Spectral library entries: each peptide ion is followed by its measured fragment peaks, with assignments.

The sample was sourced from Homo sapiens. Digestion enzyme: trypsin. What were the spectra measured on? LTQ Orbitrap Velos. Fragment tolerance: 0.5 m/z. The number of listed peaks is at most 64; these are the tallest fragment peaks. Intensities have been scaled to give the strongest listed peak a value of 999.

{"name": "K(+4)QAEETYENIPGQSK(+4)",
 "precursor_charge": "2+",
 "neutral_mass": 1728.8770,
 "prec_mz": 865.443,
 "mz": [283.08, 370.07, 388.10, 391.13, 423.17, 480.15, 502.19, 503.17, 519.20, 520.23, 521.21, 537.27, 555.25, 572.22, 590.22, 633.33, 634.28, 638.22, 639.21, 664.38, 665.33, 678.42, 691.24, 718.25, 733.31, 734.38, 736.27, 747.32, 790.48, 820.33, 821.35, 846.36, 847.38, 848.32, 855.55, 856.46, 983.34, 984.31, 995.40, 1039.37, 1040.39, 1061.27, 1078.30, 1097.38, 1098.39, 1140.42, 1141.40, 1182.48, 1192.37, 1193.37, 1194.36, 1209.38, 1210.40, 1211.39, 1269.43, 1270.40, 1398.46, 1399.49, 1469.47, 1470.47, 1492.49, 1493.48, 1580.50, 1597.52],
 "rel": [30, 41, 26, 27, 31, 35, 97, 47, 101, 569, 123, 39, 37, 53, 48, 57, 60, 70, 47, 94, 55, 68, 40, 74, 52, 46, 83, 89, 120, 123, 150, 344, 999, 434, 161, 195, 67, 29, 27, 88, 34, 38, 27, 56, 27, 118, 44, 34, 62, 95, 31, 67, 565, 266, 73, 48, 53, 26, 109, 78, 28, 23, 23, 30],
 "assignment": ["", "", "", "", "y4", "", "y5-H2O", "", "", "y5", "y5 isotope", "", "", "b5-H2O", "b5", "y6", "", "", "", "", "", "", "b6", "", "", "", "", "y7", "b14++ or y14-H2O++", "", "", "", "", "", "", "precursor-H2O++", "b8", "b8 isotope", "", "y9", "y9 isotope", "", "", "b9", "b9 isotope", "y10", "y10 isotope", "a10", "b10-H2O", "b10-NH3", "b10-NH3 isotope", "", "b10", "b10 isotope", "y11", "y11 isotope", "y12", "y12 isotope", "y13", "y13 isotope", "b13", "b13 isotope", "y14-NH3", "y14"]}
ID confidence: confident

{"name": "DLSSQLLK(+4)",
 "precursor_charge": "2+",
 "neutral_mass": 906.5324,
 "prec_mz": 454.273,
 "mz": [151.05, 171.07, 175.03, 183.05, 199.10, 200.12, 201.04, 223.03, 227.11, 228.14, 229.04, 239.10, 251.08, 264.17, 284.13, 294.09, 316.12, 327.16, 338.15, 340.39, 353.38, 355.21, 368.74, 422.55, 423.35, 433.46, 435.34, 436.24, 441.80, 445.11, 447.44, 494.32, 495.29, 505.28, 552.20, 553.27, 556.37, 561.47, 592.36, 593.37, 604.28, 623.28, 624.26, 644.27, 657.32, 677.35, 678.38, 679.36, 680.33, 681.33, 736.37, 737.37, 739.29, 757.30, 793.39, 794.40],
 "rel": [25, 16, 11, 19, 82, 13, 294, 42, 87, 17, 236, 11, 28, 29, 22, 18, 47, 18, 19, 45, 19, 27, 49, 36, 36, 42, 86, 218, 40, 919, 71, 15, 14, 17, 91, 16, 17, 18, 124, 20, 26, 102, 29, 31, 87, 22, 148, 999, 400, 115, 40, 11, 39, 107, 61, 24],
 "assignment": ["y1", "", "", "", "", "", "a2", "", "", "", "b2", "", "", "y2", "", "", "b3", "", "", "y6++", "", "", "", "", "", "", "", "", "", "precursor-H2O++", "", "", "", "", "", "", "", "", "y5", "y5 isotope", "", "", "", "b6", "", "", "", "y6", "y6 isotope", "", "", "", "b7-H2O", "b7", "", ""]}
ID confidence: probable

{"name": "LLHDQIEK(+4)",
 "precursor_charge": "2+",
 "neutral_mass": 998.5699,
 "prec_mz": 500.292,
 "mz": [199.09, 227.08, 253.01, 262.08, 280.09, 346.20, 364.18, 365.17, 385.45, 386.51, 387.26, 388.05, 393.07, 443.54, 444.18, 479.20, 482.47, 483.18, 490.96, 491.81, 521.26, 607.25, 623.19, 635.27, 636.27, 637.27, 720.32, 721.28, 771.35, 772.33, 773.31, 774.31, 777.36, 849.33, 850.32],
 "rel": [48, 28, 10, 13, 15, 17, 66, 12, 26, 172, 999, 12, 12, 126, 49, 48, 170, 87, 154, 100, 34, 14, 19, 21, 112, 39, 37, 12, 10, 39, 213, 80, 11, 67, 33],
 "assignment": ["a2", "b2", "", "", "y2", "b3-H2O", "b3", "b3 isotope", "", "", "y6++", "", "", "y7++", "", "b4", "", "", "", "", "y4", "b5", "", "", "y5", "y5 isotope", "b6", "b6 isotope", "", "", "y6", "y6 isotope", "", "b7", "b7 isotope"]}
ID confidence: confident

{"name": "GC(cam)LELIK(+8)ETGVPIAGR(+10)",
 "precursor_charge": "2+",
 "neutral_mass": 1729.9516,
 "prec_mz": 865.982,
 "mz": [442.13, 460.17, 483.25, 505.26, 522.29, 523.30, 524.29, 528.22, 555.21, 567.27, 573.22, 606.34, 622.34, 623.31, 636.48, 679.39, 680.37, 681.36, 686.32, 687.36, 700.97, 751.44, 752.36, 753.38, 757.57, 780.42, 781.42, 787.53, 833.59, 838.39, 844.04, 847.45, 848.44, 849.40, 856.68, 857.47, 894.60, 909.43, 910.44, 949.59, 951.43, 952.43, 958.63, 1015.13, 1015.97, 1044.52, 1045.52, 1046.52, 1047.50, 1052.48, 1053.48, 1093.57, 1109.51, 1110.58, 1157.58, 1158.59, 1159.59, 1160.68, 1208.52, 1209.51, 1210.53, 1271.68, 1272.64, 1400.71],
 "rel": [81, 91, 56, 81, 82, 781, 169, 98, 102, 274, 240, 52, 115, 51, 144, 377, 303, 92, 309, 171, 131, 201, 548, 229, 159, 543, 194, 287, 478, 337, 457, 458, 733, 295, 630, 305, 127, 900, 386, 120, 250, 121, 229, 587, 219, 147, 999, 396, 78, 161, 88, 61, 52, 122, 74, 455, 201, 57, 328, 175, 63, 130, 85, 62],
 "assignment": ["b4-H2O", "b4", "", "y5-H2O", "", "y5", "y5 isotope", "", "b5-H2O", "", "b5", "", "y6", "y6 isotope", "y12++", "y7", "", "", "b6", "b6 isotope", "y13++ or b13-H2O++", "", "", "", "y14++", "y8", "y8 isotope", "", "", "", "", "", "", "", "precursor-H2O++", "", "", "y9", "y9 isotope", "", "b8", "b8 isotope", "", "", "", "", "y10", "y10 isotope", "", "b9", "b9 isotope", "", "b10", "", "", "y11", "y11 isotope", "", "b11", "b11 isotope", "", "y12", "y12 isotope", ""]}
ID confidence: confident

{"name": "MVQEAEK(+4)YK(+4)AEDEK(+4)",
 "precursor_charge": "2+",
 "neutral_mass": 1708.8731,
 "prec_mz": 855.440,
 "mz": [345.23, 355.14, 359.07, 395.11, 412.20, 427.24, 434.21, 445.20, 487.26, 506.16, 523.26, 524.22, 538.26, 539.28, 540.27, 541.24, 589.29, 590.31, 593.36, 595.30, 622.21, 655.29, 656.31, 687.46, 692.31, 722.36, 723.36, 726.35, 727.30, 731.60, 740.42, 790.06, 802.12, 822.49, 836.35, 837.36, 838.32, 840.95, 845.95, 890.50, 935.11, 982.55, 983.42, 984.44, 1010.63, 1022.53, 1051.79, 1109.20, 1116.67, 1136.22, 1151.59, 1176.32, 1183.47, 1184.41, 1185.24, 1186.29, 1222.65, 1223.51, 1233.02, 1249.51, 1315.64, 1429.54, 1430.59, 1431.60],
 "rel": [17, 15, 12, 17, 29, 15, 15, 14, 17, 21, 62, 24, 27, 28, 41, 175, 31, 32, 30, 42, 31, 46, 63, 55, 115, 76, 74, 68, 80, 66, 76, 386, 245, 227, 405, 999, 441, 273, 240, 32, 15, 13, 24, 17, 16, 22, 14, 15, 14, 32, 17, 16, 26, 62, 93, 26, 32, 15, 14, 19, 16, 21, 40, 31],
 "assignment": ["", "", "", "y3", "", "", "", "", "", "y4-H2O", "", "", "", "", "", "b5-H2O", "", "", "", "y5", "", "", "", "", "", "", "", "", "y6", "", "y12++", "y13++", "b7-H2O", "", "", "", "", "", "precursor-H2O++", "y7", "", "", "b8", "b8 isotope", "", "y8", "", "", "", "", "", "", "", "", "", "", "y10", "y10 isotope", "", "", "b11", "", "b12", "b12 isotope"]}
ID confidence: confident